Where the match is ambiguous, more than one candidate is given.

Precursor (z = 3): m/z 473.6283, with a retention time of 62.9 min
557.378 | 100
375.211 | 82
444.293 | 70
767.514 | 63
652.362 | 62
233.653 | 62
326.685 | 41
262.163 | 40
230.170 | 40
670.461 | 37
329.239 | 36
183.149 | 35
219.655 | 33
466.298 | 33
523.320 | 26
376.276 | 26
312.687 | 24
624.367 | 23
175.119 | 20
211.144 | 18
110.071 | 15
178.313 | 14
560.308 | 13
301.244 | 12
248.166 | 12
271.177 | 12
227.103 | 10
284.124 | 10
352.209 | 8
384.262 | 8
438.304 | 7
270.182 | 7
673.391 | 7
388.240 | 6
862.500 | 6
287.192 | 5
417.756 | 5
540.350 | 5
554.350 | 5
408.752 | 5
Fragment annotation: 175.119 y1 +R, 444.293 y4 +GVI, 557.378 y5 +L, 670.461 y6 +L, 767.514 y7 +P, 384.262 y7++, 329.239 b1 +(+229.16)-V, 466.298 b2 +H, 233.653 b2++, 523.320 b3 +G, 262.163 b3++, 652.362 b4 +E, 326.685 b4++, 375.211 b5++ +P, 862.500 b6 +L, 271.177 y2-NH3, 540.350 y5-NH3, 301.244 a1, 438.304 a2, 624.367 a4, 183.149 int. PL-CO, 211.144 int. PL, 227.103 int. EP, 270.182 int. LGV, 284.124 int. GEP, 110.071 imm(H), 230.170 cleaved tag
Assignment: (+229.16)-VHGEPLLGVIR - confident, 99%
Formula: C62[13C]4H112N17[15N]O16 | Theoretical neutral mass: 1417.8608 Da | Error: +1.6 ppm | Share of listed intensity explained: 84% | Bonds covered: 8 of 10 | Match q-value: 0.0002

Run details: The sample is from Arabidopsis thaliana. Conditions of this sample: strain: Col-4; material: seedlings; genotype: wild type; medium: half-strength Murashige and Skoog, 1% sucrose, agar; fraction: 5. Proteins were proteolysed with trypsin. Acquisition: HCD on Orbitrap Fusion Lumos.